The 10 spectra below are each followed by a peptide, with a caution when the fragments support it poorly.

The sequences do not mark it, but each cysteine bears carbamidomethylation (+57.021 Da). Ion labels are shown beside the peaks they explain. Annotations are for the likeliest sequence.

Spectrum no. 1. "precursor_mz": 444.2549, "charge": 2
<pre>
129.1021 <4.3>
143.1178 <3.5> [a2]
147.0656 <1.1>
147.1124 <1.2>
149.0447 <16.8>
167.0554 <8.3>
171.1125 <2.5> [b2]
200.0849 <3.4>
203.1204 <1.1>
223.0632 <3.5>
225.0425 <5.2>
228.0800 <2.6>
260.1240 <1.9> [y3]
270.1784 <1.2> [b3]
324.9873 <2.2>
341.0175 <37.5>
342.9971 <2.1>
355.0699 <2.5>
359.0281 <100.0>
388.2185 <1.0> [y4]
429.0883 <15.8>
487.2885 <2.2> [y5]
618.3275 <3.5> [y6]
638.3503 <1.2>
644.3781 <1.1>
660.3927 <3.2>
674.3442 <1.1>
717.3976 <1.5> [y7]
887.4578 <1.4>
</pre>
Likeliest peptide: GLVMVKPGS
Confidence in the match: fairly confident
Not ruled out: none found
Theoretical neutral mass: 886.4946 Da | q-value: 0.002

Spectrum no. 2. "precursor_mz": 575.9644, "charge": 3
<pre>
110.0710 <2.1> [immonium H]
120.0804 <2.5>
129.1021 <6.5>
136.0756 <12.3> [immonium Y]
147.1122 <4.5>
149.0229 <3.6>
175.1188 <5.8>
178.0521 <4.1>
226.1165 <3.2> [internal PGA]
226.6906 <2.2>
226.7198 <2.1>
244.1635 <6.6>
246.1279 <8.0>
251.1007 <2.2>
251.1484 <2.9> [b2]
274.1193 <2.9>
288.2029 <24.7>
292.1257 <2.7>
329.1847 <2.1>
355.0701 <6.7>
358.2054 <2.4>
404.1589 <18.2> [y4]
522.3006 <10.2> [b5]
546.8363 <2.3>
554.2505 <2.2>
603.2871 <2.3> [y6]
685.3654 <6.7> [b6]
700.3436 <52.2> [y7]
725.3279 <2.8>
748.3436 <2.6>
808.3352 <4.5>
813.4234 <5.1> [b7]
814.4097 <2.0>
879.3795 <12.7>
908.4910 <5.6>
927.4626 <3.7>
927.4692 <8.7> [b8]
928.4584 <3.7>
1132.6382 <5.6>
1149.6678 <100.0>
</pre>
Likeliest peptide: LHSAIYQNVPAKPGAC
Confidence in the match: confident
Not ruled out: none found
Theoretical neutral mass: 1724.8668 Da | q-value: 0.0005

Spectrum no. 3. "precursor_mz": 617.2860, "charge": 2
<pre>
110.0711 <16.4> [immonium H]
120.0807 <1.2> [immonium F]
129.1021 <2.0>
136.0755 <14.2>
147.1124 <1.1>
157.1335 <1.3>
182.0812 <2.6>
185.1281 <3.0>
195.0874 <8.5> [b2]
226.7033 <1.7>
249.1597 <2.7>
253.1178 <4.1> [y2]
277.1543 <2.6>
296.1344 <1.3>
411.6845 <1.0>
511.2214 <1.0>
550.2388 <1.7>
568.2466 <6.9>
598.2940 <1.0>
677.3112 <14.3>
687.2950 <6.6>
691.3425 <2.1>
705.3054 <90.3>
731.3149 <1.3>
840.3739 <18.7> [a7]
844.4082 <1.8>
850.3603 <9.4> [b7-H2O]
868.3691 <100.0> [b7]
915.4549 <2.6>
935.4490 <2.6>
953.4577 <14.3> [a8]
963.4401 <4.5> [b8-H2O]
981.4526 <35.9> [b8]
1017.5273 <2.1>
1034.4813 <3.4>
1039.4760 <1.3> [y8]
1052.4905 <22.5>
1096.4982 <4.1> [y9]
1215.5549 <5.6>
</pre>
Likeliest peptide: HGWRDTDLFS
Confidence in the match: leaning
Not ruled out: none found

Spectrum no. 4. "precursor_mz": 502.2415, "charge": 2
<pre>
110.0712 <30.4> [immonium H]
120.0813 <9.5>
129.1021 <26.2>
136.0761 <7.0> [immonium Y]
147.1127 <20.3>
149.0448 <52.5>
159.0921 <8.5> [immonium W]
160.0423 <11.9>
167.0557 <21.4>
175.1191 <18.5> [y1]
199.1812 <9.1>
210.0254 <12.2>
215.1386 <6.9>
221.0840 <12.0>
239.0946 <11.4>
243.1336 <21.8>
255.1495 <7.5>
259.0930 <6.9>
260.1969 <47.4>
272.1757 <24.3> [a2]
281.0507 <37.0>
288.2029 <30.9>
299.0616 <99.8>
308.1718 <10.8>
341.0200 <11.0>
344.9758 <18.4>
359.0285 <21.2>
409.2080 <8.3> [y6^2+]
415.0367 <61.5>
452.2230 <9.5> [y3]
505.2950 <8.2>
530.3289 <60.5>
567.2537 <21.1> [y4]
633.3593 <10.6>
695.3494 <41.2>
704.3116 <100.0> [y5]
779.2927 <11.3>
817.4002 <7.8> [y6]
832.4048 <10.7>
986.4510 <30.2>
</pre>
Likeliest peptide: WIHDNYR
Confidence in the match: confident
Not ruled out: none found
Theoretical neutral mass: 1002.4672 Da | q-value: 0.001

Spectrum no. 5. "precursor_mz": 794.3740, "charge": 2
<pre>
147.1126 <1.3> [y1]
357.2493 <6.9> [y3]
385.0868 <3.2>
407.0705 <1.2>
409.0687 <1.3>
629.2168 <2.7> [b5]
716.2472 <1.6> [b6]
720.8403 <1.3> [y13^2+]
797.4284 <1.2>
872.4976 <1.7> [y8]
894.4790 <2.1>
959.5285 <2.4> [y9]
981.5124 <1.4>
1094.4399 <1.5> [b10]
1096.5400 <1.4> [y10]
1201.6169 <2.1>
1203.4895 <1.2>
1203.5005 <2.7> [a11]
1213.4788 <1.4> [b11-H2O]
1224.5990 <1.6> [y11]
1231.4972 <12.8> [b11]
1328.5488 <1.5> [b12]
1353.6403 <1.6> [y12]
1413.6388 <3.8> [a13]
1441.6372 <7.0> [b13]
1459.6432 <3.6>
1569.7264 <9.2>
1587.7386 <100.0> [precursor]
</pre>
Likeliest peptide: FSEQDSPPPSHPLK, carrying a sodium ion in place of a proton (+21.982 Da) at an undetermined site
Confidence in the match: fairly confident
Not ruled out: none found

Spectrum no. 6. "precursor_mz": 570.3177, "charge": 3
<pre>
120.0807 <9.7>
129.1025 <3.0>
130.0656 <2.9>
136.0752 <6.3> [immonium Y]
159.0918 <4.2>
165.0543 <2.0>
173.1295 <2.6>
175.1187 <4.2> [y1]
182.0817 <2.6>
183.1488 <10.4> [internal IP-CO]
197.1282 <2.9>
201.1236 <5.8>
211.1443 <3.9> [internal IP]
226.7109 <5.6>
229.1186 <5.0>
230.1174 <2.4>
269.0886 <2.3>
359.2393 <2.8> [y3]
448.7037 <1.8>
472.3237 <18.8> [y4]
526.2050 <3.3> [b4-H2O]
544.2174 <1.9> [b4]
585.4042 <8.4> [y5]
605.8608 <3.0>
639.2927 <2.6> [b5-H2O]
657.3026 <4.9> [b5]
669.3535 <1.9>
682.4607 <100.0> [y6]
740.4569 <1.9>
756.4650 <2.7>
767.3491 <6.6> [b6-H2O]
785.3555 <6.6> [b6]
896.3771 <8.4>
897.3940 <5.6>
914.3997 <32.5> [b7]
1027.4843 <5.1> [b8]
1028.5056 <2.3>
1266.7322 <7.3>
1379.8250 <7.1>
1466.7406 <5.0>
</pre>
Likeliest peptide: EYNHLQEIPIIALR
Confidence in the match: confident
Not ruled out: none found
Theoretical neutral mass: 1707.9308 Da | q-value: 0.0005

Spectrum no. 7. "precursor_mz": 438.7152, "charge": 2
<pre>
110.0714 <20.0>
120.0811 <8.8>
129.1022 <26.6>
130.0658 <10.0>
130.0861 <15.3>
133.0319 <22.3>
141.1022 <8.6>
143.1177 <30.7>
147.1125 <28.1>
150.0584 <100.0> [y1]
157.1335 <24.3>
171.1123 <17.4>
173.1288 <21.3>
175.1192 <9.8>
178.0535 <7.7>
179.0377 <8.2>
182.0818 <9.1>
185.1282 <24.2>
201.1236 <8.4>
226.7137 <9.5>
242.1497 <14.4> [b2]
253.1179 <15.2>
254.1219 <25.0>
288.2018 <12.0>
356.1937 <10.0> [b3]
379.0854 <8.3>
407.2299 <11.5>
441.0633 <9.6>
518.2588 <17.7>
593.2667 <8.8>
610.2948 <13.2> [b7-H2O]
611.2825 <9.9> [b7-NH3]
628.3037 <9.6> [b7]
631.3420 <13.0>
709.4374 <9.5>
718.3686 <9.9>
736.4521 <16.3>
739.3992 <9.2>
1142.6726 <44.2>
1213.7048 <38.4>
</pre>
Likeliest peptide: IQNAGGSVM
Confidence in the match: confident
Not ruled out: none found
Theoretical neutral mass: 875.4171 Da | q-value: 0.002

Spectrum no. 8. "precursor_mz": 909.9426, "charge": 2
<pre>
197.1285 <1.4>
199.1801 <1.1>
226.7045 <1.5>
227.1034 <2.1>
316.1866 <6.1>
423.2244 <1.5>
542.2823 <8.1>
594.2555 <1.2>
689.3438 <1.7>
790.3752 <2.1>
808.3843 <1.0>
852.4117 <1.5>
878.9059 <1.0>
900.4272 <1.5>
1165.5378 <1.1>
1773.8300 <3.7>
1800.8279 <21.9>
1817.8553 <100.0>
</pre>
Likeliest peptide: unidentified

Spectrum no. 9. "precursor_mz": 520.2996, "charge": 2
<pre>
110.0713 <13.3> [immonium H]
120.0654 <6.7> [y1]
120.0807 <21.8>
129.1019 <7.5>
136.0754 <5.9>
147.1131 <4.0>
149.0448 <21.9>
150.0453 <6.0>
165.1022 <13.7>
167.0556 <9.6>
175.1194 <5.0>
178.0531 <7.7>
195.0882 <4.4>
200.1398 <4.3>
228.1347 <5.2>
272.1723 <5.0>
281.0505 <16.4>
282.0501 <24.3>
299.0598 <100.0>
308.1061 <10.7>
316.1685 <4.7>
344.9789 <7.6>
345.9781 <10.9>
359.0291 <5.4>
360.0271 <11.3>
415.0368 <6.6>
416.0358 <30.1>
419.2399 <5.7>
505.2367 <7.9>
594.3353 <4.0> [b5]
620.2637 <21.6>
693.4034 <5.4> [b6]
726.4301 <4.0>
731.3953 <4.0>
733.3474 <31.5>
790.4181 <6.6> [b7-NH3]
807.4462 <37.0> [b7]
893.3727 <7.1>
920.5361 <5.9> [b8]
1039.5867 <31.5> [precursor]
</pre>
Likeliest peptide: KHNLTVNLT
Confidence in the match: leaning
Not ruled out: none found

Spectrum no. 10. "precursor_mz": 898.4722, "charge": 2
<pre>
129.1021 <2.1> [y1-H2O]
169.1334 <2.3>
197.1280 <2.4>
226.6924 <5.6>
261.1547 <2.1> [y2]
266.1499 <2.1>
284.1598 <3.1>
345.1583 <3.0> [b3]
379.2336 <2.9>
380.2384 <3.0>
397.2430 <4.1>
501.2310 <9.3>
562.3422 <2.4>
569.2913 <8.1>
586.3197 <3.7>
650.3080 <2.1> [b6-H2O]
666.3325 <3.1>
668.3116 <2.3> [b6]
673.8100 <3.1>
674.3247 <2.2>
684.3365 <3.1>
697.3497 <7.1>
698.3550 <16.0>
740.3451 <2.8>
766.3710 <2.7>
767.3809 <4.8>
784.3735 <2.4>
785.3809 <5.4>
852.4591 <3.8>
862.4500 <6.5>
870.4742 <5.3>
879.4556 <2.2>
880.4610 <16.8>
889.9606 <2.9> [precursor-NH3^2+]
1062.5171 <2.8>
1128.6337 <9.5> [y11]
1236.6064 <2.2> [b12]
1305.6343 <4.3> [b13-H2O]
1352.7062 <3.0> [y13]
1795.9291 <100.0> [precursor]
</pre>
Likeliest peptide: CAIVSHPADSVVSVLNK
Confidence in the match: leaning
Not ruled out: none found

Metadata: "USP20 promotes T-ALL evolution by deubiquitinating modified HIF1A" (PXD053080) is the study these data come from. Origin (species): Homo sapiens. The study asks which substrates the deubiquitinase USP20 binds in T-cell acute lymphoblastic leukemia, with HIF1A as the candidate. The sample was digested using trypsin. Mass spectrometer: Orbitrap Exploris 480. The software merged each recognised isotope cluster into one peak at charge 1.